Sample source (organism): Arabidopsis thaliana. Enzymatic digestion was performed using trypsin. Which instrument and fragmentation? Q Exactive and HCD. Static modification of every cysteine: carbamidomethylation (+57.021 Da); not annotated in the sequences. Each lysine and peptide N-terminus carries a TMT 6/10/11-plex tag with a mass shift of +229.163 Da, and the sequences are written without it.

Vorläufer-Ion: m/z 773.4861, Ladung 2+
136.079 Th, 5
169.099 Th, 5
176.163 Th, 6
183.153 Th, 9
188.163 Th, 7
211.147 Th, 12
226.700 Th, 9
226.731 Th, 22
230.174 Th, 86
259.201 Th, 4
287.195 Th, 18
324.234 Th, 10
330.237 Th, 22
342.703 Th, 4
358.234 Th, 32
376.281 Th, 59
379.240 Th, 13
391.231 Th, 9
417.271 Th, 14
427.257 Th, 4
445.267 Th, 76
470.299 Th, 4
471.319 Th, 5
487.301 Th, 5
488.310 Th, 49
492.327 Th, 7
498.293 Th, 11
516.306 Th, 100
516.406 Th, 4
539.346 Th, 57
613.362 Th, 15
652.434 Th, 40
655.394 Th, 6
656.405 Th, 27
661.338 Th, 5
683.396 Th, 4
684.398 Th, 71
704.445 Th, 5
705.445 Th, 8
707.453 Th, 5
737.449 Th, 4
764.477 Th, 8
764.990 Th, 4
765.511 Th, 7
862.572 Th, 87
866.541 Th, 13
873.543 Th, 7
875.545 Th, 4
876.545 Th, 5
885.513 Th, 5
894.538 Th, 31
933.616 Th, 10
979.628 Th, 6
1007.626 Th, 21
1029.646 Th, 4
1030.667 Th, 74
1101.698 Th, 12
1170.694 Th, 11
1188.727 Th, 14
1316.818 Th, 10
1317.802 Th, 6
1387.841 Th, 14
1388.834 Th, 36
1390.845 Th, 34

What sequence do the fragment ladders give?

The 2+ precursor at m/z 773.4861 corresponds to a neutral mass of 1544.958 Da.

y ions: C-terminus first, starting mass water plus a proton (19.018):
y1 376.281: +357.263 = K(+229.16)
y2 539.346: +163.065 = Y
y3 652.434: +113.088 = L/I
y4 765.511: +113.077 = L/I
y5 862.572: +97.061 = P
y6 933.616: +71.044 = A
y7 1030.667: +97.051 = P
y8 1101.698: +71.031 = A
y9 1188.727: +87.029 = S
Interval from the last y ion to the full peptide (MH+): 357.24 = a mass that would fit Q, or A + G, after taking off the terminal +229.16

From a start of one proton (1.007), the b ions read from the N-terminal end:
b1 287.195: +286.188 = G with the terminal +229.16
b2 358.234: +71.039 = A
b3 445.267: +87.033 = S
b4 516.306: +71.039 = A
b5 613.362: +97.056 = P
b6 684.398: +71.036 = A
b8 894.538: +210.140 = a mass that would fit L/I + P
b9 1007.626: +113.088 = L/I
b10 1170.694: +163.068 = Y
Last b ion to MH+ minus water: 357.26 = K(+229.16)

The peptide comes out as GASAPAPLLYK, calculated mass 1544.933 Da. These steps cannot tell L from I.

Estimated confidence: near certain
Peak identities:
  136.079 Y immonium
  169.099 int AP
  183.153 int PL-CO
  211.147 int PL
  230.174 tag ion
  259.201 a1+
  287.195 b1+
  324.234 int PLL
  330.237 a2+
  358.234 b2+
  376.281 y1+
  379.240 int PAPL
  417.271 a3+
  427.257 b3-H2O+
  445.267 b3+
  487.301 int PLLY
  488.310 a4+
  492.327 int PAPLL
  498.293 b4-H2O+
  516.306 b4+
  539.346 y2+
  613.362 b5+
  652.434 y3+
  655.394 int PAPLLY
  656.405 a6+
  684.398 b6+
  764.477 parent-H2O++
  764.990 parent-H2O++ iso1
  765.511 y4+
  862.572 y5+
  866.541 a8+
  894.538 b8+
  933.616 y6+
  979.628 a9+
  1007.626 b9+
  1030.667 y7+
  1101.698 y8+
  1170.694 b10+
  1188.727 y9+